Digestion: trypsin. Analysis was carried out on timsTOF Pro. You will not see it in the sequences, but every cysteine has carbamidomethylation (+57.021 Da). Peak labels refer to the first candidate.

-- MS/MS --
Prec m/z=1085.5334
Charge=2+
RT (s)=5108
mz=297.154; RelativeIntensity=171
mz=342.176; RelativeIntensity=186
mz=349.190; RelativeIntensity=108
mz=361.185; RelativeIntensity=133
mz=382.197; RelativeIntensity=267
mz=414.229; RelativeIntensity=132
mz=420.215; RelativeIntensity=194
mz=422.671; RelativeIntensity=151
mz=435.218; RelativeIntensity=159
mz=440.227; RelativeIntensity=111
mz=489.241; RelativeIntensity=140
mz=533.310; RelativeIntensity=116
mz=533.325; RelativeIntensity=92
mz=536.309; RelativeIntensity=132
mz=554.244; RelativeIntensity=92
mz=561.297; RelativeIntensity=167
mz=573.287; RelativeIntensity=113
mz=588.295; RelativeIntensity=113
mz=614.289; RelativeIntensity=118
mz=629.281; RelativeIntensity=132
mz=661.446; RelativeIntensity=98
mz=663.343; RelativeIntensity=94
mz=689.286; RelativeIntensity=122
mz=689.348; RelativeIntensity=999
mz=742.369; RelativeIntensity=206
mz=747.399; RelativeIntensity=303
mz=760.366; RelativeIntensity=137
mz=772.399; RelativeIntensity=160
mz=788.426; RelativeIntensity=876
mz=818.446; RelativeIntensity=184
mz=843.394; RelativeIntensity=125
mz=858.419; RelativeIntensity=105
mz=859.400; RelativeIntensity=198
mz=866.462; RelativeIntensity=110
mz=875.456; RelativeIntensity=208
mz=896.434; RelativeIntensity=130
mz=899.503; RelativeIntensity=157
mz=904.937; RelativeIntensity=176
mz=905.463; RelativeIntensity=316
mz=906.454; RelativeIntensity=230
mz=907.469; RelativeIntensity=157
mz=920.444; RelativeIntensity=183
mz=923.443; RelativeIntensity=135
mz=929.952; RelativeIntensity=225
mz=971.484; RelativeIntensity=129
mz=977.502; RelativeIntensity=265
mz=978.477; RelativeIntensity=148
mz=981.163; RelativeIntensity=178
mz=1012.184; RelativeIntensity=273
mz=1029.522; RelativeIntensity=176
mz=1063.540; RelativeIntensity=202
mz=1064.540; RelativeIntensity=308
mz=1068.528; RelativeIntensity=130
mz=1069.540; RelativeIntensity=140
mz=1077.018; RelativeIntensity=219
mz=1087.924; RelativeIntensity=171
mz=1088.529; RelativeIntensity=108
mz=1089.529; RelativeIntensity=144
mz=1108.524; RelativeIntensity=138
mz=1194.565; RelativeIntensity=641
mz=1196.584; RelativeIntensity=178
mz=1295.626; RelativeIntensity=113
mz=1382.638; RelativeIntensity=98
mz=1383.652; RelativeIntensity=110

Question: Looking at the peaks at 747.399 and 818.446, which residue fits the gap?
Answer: A gap of 71.047 fits alanine (A), residue mass 71.037.

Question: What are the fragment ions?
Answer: 349.190: y3 +MAK | 533.310: y5 +LA | 747.399: y7 +DV | 818.446: y8 +A | 905.463: y9 +S | 1063.540: y11 +SA | 1295.626: y13 +TM | 1382.638: y14 +S | 414.229: b4 | 689.348: b6 +QF | 788.426: b7 +V | 875.456: b8 +S | 1194.565: b11 +TMS | 920.444: y18-H2O++ | 858.419: b8-NH3 | 1089.529: b10-H2O | 1077.018: p-NH3++ | 435.218: internal FVST | 1383.652: y14 13C

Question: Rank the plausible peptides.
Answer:
- NVVTQFVSTMSASADVLAMAK, 99%